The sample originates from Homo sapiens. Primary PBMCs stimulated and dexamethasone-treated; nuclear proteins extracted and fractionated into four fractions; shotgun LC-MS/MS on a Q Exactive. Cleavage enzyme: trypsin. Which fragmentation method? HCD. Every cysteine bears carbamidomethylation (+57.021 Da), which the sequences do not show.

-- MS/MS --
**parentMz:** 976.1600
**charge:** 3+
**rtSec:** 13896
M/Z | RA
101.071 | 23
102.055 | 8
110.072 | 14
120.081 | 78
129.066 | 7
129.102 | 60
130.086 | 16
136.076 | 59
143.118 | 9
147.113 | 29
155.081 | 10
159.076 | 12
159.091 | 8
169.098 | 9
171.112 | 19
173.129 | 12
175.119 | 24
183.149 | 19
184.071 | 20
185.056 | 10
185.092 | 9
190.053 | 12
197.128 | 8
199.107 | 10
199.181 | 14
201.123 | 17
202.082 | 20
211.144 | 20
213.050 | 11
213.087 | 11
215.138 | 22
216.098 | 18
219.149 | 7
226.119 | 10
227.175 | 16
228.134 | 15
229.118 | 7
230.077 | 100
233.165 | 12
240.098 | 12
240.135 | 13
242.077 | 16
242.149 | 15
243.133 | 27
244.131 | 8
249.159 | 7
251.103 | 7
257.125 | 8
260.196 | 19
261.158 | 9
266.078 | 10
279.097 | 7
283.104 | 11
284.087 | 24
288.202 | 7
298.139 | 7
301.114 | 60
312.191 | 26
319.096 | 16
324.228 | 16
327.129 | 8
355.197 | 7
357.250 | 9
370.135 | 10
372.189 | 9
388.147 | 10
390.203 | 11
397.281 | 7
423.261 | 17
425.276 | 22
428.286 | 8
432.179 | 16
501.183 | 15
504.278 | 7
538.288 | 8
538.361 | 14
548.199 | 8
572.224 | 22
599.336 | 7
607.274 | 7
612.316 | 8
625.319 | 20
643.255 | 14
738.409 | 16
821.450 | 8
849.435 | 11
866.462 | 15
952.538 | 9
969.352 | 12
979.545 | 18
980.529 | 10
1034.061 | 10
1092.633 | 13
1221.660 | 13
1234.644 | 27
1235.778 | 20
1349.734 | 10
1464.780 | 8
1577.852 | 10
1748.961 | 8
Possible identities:
  NDASQQTN(+0.98)YGVAVLDKEIIQLSDYLK [tentative]
  NDASQQ(+0.98)TNYGVAVLDKEIIQLSDYLK [doubtful]
  NDASQ(+0.98)QTNYGVAVLDKEIIQLSDYLK [doubtful]
The doubt is over which residue is modified.
Source protein: TRAF3-interacting JNK-activating modulator (TRAF3IP3, Q9Y228)
Protein's organism: Homo sapiens
What each peak is for the first candidate: y1 at 147.11 | y2 at 260.20 | y3 at 423.26 | y4 at 538.29 | y5 at 625.32 | y6 at 738.41 | y7 at 866.46 | y8 at 979.55 | y9 at 1092.63 | y10 at 1221.66 | y12 at 1464.78 | y17(2+) at 952.54 | y18(2+) at 1034.06 | b2 at 230.08 | b3 at 301.11 | b4 at 388.15 | y1-18 at 129.10 | y1-17 at 130.09 | y7-17 at 849.44 | b2-17 at 213.05 | b3-18 at 283.10 | b3-17 at 284.09 | b4-18 at 370.14 | a2 at 202.08 | internal-GVA at 228.13 | imm Q at 101.07 | imm E at 102.06 | imm Y at 136.08